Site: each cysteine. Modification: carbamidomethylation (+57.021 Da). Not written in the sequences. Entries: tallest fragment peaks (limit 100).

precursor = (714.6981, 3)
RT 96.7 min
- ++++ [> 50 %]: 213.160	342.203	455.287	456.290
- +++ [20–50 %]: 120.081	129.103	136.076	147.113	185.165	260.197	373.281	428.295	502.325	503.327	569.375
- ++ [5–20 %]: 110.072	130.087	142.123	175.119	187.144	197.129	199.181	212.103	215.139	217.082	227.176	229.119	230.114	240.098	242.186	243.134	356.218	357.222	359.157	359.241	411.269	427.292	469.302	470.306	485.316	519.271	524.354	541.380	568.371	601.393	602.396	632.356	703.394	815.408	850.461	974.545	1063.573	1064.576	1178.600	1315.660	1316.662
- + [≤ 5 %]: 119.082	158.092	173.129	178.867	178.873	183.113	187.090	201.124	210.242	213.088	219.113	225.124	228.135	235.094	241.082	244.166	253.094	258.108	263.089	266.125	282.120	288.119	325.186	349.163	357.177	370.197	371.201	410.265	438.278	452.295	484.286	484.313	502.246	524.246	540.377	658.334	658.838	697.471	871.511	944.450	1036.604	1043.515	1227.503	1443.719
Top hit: ITQEVQGAHDGGVFALCALR
Confidence: 99%
Mods: only the fixed ones; Molecular formula: C92H148N28O29S; Precursor mass error: +1.7 ppm; Matched intensity: 18%; From protein: Echinoderm microtubule-associated protein-like 2 (Eml2, Q7TNG5); Location: 285-304; Taxon: Mus musculus
Fragment ions: 175.119 y1, 359.241 y3, 519.271 y4, 632.356 y5, 703.394 y6, 850.461 y7, 1063.573 y10, 1178.600 y11, 1315.660 y12, 658.334 y12++, 1443.719 y14, 215.139 b2, 158.092 y1-NH3, 502.246 y4-NH3, 197.129 b2-H2O, 325.186 b3-H2O, 187.144 a2, 110.072 imm H, 120.081 imm F, 658.838 y12++ iso1, 1064.576 y10 iso1, 1316.662 y12 iso1

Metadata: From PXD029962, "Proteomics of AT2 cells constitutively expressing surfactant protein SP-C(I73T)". Sampled organism(s): Mus musculus. Sample details: strain: C57BL/6J; material: isolated lung alveolar type 2 cells; genotype: wild type (WT/CreERT). The proteins had been digested by trypsin. Fragmentation was carried out by HCD, with Q Exactive HF as the instrument.